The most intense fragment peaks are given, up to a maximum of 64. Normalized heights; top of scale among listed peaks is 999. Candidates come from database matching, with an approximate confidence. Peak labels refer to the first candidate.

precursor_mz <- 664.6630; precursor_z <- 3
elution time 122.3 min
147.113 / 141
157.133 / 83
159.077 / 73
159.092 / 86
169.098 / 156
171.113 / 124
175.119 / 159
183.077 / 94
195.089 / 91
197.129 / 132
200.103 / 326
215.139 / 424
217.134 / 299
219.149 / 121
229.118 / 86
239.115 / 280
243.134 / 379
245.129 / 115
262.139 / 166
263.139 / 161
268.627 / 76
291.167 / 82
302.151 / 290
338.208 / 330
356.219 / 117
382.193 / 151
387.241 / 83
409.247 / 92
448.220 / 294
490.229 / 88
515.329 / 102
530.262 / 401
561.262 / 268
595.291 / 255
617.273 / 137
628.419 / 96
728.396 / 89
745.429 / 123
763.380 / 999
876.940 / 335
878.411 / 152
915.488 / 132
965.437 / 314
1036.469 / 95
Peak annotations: 147.113 is y1; 159.077 is internal-AS; 159.092 is immonium W; 169.098 is internal-AP; 171.113 is internal-GL; 215.139 is a2; 217.134 is internal-PF-CO; 229.118 is internal-LD; 243.134 is b2; 245.129 is internal-PF; 262.139 is y2; 302.151 is internal-PFG; 338.208 is b3-H2O; 356.219 is b3; 382.193 is y6++; 409.247 is b4-H2O; 448.220 is y3; 530.262 is internal-PFGLD; 595.291 is y4; 617.273 is internal-PAFWD; 728.396 is b7; 763.380 is y6; 878.411 is y7; 965.437 is y8; 1036.469 is y9
Potential peptides: {"ELLAPFGLDASDPAFWDK": "99%"}
Modifications: none | Calculated monoisotopic mass: 1990.9676 Da | Precursor mass error: -0.2 ppm | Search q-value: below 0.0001 | Protein match: Oligoendopeptidase, pepF/M3 family (Pden_1832, A1B335) | Location: 586-603 | Neutral mass: 1990.967 Da | Stretches of unproven order: E1-L2, A4-G7, L8-D9, P13-A14

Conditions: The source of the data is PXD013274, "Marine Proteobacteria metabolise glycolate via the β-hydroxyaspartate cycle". Sample organism: Paracoccus denitrificans PD1222. Conditions of this sample: strain: PD1222; material: cells; time: mid-exponential phase; extract: SDS lysate, tryptic peptides (SP3). Digest: trypsin. Mass spectrometer used: Q Exactive.